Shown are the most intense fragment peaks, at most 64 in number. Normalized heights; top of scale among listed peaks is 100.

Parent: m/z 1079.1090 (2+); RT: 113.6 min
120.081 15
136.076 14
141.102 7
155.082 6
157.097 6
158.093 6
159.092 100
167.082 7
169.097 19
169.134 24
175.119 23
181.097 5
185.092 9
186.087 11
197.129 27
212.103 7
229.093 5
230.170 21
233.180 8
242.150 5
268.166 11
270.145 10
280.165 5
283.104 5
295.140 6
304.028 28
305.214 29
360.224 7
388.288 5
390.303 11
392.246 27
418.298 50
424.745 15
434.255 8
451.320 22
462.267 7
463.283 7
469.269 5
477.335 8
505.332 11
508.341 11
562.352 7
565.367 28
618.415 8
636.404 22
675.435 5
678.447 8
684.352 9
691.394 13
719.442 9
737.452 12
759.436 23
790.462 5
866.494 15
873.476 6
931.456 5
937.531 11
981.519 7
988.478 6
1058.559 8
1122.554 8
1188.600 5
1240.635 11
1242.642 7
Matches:
1. [TMTpro]-SAVEVAQDIFDAVGK[TMTpro] 90%
Chemical formula: C84[13C]14H159N19[15N]4O30
Share of listed intensity explained: 17%
Protein match: Dehydrogenase/reductase SDR family member 7B (Dhrs7b, Q5RJY4)
Protein positions: 268-282
Organism: Rattus norvegicus
Precursor neutral mass: 2156.203 Da
Order not shown by the fragments: A6-D11, A12-V13
What each peak is: F immonium 120.081; intact tag 305.214; b1 392.246; y1 451.320; b2 463.283; y2 508.341; b3 562.352; y4 678.447; b4 691.394; b5 790.462

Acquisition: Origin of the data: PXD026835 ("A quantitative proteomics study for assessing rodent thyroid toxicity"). Sample organism: Rattus norvegicus. Experimental condition: strain: Wistar (RjHan:WI), male; material: liver; fraction: 1. Peptides were produced with trypsin as the protease. Tandem mass spectra were obtained on Q Exactive HF by means of HCD fragmentation.